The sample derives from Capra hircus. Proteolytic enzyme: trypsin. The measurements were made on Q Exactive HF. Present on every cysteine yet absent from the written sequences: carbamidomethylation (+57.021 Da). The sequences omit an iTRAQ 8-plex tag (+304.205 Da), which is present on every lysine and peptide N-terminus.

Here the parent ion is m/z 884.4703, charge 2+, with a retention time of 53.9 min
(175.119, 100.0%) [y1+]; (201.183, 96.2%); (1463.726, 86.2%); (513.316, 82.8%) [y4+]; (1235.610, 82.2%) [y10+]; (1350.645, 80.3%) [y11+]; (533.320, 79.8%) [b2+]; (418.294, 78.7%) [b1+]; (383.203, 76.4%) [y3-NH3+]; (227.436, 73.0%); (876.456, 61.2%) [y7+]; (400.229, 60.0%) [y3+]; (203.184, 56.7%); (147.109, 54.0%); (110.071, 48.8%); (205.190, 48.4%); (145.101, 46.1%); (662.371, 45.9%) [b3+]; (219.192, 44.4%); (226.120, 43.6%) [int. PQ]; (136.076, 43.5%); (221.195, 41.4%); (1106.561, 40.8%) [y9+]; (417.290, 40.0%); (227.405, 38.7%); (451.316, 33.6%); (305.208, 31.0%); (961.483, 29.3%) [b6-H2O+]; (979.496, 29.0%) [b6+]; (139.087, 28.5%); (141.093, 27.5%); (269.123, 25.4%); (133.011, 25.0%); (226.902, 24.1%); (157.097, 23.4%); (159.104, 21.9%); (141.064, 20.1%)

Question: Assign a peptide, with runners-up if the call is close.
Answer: IDEMVSFELPQR [90%]